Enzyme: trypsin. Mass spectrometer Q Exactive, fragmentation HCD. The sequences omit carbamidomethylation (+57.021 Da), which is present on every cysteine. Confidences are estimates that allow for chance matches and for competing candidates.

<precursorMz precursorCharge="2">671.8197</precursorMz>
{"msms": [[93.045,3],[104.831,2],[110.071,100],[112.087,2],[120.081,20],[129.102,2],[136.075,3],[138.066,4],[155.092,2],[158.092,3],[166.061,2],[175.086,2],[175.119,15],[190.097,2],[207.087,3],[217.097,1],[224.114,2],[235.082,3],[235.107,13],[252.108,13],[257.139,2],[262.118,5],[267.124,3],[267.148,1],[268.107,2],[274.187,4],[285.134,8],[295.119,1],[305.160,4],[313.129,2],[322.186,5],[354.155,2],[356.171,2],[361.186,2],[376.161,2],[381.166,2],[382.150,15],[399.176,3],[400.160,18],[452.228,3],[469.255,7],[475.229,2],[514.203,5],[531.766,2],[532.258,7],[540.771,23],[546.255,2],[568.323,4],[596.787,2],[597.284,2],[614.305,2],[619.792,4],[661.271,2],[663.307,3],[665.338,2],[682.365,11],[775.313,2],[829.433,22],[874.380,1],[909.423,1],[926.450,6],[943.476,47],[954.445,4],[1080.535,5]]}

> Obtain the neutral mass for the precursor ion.
1341.625 Da, the result of (m/z minus 1.00728) times 2.

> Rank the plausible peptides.
DFHNFNVFFR
How sure: almost certain

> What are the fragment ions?
175.119 [y1]; 322.186 [y2]; 469.255 [y3]; 568.323 [y4]; 682.365 [y5]; 829.433 [y6]; 943.476 [y7]; 1080.535 [y8]; 540.771 [y8^2]; 614.305 [y9^2]; 400.160 [b3]; 514.203 [b4]; 661.271 [b5]; 775.313 [b6]; 874.380 [b7]; 158.092 [y1-NH3]; 305.160 [y2-NH3]; 452.228 [y3-NH3]; 665.338 [y5-NH3]; 926.450 [y7-NH3]; 532.258 [y8-NH3^2]; 382.150 [b3-H2O]; 235.107 [a2]; 663.307 [parent-NH3^2]; 224.114 [HN-CO internal]; 252.108 [HN internal]; 257.139 [FH-CO internal]; 262.118 [NF internal]; 285.134 [FH internal]; 361.186 [FNV internal]; 376.161 [NFN internal]; 399.176 [FHN internal]; 475.229 [NFNV internal]; 110.071 [imm. H]; 112.087 [imm. R-NH3]; 120.081 [imm. F]

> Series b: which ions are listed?
b3, b4, b5, b6 and b7.